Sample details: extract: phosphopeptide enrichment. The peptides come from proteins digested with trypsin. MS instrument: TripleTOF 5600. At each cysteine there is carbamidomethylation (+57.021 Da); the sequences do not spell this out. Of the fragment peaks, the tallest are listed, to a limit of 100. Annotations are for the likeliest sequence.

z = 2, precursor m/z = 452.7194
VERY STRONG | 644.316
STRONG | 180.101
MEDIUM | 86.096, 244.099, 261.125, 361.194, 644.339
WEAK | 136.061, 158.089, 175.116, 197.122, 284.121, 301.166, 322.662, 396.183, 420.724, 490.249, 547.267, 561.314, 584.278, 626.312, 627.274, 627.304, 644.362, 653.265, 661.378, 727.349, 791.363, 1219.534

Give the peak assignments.
644.316 -> y5 | 261.125 -> b2 | 361.194 -> y2 | 86.096 -> immonium L/I | 420.724 -> parent-CH4SO++ | 791.363 -> y6 | 322.662 -> y5++ | 175.116 -> y1 | 547.267 -> y4 | 396.183 -> y6++ | 727.349 -> y6-CH4SO | 490.249 -> y3 | 626.312 -> y5-H2O

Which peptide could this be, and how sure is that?
IM[+15.9949]PGEWR - 0.99

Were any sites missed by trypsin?
Missed sites: 0.

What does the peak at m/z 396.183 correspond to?
m/z: 396.183 | Ion: y6++ | Description: the last 6 residues (MPGEWR), charge 2+

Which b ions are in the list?
b2.